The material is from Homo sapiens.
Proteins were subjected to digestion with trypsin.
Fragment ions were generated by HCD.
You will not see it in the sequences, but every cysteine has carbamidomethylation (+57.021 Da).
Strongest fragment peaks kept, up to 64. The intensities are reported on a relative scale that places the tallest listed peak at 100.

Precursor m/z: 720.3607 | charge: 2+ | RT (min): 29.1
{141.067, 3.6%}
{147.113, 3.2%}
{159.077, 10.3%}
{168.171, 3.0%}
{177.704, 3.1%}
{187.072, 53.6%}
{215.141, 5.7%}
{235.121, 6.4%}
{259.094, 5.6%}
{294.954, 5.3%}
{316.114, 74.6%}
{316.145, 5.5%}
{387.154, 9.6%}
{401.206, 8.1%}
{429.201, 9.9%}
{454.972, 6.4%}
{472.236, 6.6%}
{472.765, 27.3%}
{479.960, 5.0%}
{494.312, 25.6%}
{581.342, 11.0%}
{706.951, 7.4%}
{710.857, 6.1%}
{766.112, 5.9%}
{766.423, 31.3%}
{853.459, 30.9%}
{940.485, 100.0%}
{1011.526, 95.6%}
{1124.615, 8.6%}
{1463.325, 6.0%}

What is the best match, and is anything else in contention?
GEEIASSGQSPHIK
Reliability: confident

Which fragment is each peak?
y1+ 147.11, y4+ 494.31, y5+ 581.34, y7+ 766.42, y8+ 853.46, y9+ 940.49, y10+ 1011.53, y11+ 1124.62, b2+ 187.07, b3+ 316.11, b4+ 429.20, a2+ 159.08, a4+ 401.21, internal PH 235.12, internal EE 259.09

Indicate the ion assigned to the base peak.
The signal at m/z 940.485 corresponds to y9+, namely the last 9 residues (SSGQSPHIK), charge 1+.

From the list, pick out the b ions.
b2, b3 and b4.

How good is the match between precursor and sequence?
m/z (calc) = 720.3599; error = +1.1 ppm.

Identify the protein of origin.
Peroxiredoxin-like 2C (PRXL2C, Q7RTV5), residues 134 to 147.